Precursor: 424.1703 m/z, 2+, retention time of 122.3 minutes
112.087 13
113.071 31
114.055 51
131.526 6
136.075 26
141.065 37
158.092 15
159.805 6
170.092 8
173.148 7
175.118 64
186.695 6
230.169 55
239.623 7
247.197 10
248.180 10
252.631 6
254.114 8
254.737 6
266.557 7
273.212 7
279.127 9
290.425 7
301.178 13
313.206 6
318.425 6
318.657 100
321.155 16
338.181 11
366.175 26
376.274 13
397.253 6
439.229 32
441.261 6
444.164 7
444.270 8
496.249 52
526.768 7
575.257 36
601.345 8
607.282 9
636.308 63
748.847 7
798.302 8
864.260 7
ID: [+42.0106]-AGT[+79.9663]GTYR
Certainty: very strong
Elemental formula: C32H51N10O15P
Monoisotopic mass: 846.3273 Da
Precursor mass error: -1.5 ppm
Share of listed intensity explained: 54%
Bond coverage: 5 of 6
From protein: Uncharacterized protein (CHLRE_17g724400v5, A8J6L0)
Protein positions: 2-8
Organism: Chlamydomonas reinhardtii
Observed mass: 846.326 Da
Assignments: y1 (175.118) | y2 (338.181) | y3 (439.229) | y4 (496.249) | b1 (114.055) | y1-NH3 (158.092) | y2-NH3 (321.155) | y4-H2O^2 (239.623) | y6-H3PO4 (636.308) | y6-H3PO4^2 (318.657) | b3-H3PO4 (254.114) | imm. R-NH3 (112.087) | imm. Y (136.075)

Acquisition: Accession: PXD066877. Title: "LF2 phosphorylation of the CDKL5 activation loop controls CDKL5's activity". The sample material stems from Chlamydomonas reinhardtii. Sample conditions: method: TMT 6-plex, Q Exactive Plus. The protein sample was treated with trypsin for digestion. MS2 fragmentation method: HCD.